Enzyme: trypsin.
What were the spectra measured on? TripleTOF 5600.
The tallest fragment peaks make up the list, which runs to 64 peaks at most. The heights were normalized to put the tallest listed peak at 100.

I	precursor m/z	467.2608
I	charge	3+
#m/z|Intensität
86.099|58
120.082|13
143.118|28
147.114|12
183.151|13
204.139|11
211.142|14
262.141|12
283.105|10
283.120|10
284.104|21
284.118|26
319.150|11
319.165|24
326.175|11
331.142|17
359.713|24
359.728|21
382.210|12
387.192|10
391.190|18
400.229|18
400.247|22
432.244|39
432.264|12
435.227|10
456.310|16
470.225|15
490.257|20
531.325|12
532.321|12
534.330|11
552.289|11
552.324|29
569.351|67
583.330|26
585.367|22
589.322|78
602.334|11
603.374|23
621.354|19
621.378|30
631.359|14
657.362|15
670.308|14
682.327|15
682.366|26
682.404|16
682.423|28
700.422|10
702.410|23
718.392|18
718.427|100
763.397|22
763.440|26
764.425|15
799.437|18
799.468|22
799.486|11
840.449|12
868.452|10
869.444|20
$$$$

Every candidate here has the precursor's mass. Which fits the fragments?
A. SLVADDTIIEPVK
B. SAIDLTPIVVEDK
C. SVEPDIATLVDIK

B
Tally of matched b and y ions: 4 for A, 10 for B and 1 for C.

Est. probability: 0.99
Matched peaks: imm(L/I) = 86.099; y(1) = 147.114; y(2) = 262.141; b(4) = 387.192; y(3) = 391.190; y(7)^2 = 400.229; y(4) = 490.257; y(5) = 589.322; y(11)^2 = 621.354; y(6) = 702.410; y(7) = 799.468